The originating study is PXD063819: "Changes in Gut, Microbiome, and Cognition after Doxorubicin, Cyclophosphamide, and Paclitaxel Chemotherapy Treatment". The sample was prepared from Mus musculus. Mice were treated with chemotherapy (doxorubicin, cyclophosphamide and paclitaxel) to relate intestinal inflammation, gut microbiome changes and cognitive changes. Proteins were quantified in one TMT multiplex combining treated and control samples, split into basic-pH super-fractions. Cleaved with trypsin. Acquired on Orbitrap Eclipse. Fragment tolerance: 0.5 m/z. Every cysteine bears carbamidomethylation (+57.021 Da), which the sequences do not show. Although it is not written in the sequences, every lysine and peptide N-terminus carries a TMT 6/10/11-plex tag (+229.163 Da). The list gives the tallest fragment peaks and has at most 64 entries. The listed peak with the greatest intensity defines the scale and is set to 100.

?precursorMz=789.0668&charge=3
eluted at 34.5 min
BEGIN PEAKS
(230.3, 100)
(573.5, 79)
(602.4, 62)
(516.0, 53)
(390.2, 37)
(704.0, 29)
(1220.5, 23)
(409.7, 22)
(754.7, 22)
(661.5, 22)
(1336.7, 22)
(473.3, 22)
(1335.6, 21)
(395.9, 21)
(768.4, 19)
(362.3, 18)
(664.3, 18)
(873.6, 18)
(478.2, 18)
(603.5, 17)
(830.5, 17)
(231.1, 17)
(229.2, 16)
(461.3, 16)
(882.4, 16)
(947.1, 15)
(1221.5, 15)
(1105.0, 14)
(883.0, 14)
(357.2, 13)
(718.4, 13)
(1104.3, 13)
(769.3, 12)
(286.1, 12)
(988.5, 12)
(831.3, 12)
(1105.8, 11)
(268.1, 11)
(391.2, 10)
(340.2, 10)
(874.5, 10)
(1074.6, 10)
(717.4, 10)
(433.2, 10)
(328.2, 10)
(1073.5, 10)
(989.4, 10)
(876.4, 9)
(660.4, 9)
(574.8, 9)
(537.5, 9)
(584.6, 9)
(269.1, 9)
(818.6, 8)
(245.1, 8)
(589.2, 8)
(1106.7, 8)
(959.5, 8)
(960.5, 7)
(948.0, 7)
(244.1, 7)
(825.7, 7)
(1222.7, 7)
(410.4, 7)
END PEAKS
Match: CAKPDDFNELDEVAQR (99%)
Mods: only the fixed ones; Monoisotopic mass: 2364.1786 Da; Mass error: +0.0 ppm; Explained intensity: 56%; Backbone bonds with an ion: 11 of 15; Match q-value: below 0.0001; Organism: Mus musculus; Neutral mass: 2364.179 Da; Residues whose order the peaks leave open: P4-D5, V13-R16
Fragment ions: 573.5 [b(6)^2+], 602.4 [y(5)], 516.0 [b(5)^2+], 390.2 [b(1)], 704.0 [b(8)^2+], 1220.5 [y(10)], 409.7 [b(3)^2+], 1336.7 [y(11) 13C], 473.3 [y(4)], 1335.6 [y(11)], 768.4 [b(9)^2+], 362.3 [a(1)], 873.6 [b(11)-H2O^2+], 603.5 [y(5) 13C], 830.5 [y(7)], 461.3 [b(2)], 882.4 [b(11)^2+], 947.1 [b(12)^2+], 1221.5 [y(10) 13C], 357.2 [y(3)-NH3], 286.1 [y(2)-NH3], 988.5 [y(15)^2+], 391.2 [b(1) 13C], 717.4 [y(6)], 433.2 [a(2)], 1073.5 [y(9)], 537.5 [y(9)^2+], 818.6 [b(3)], 959.5 [y(8)]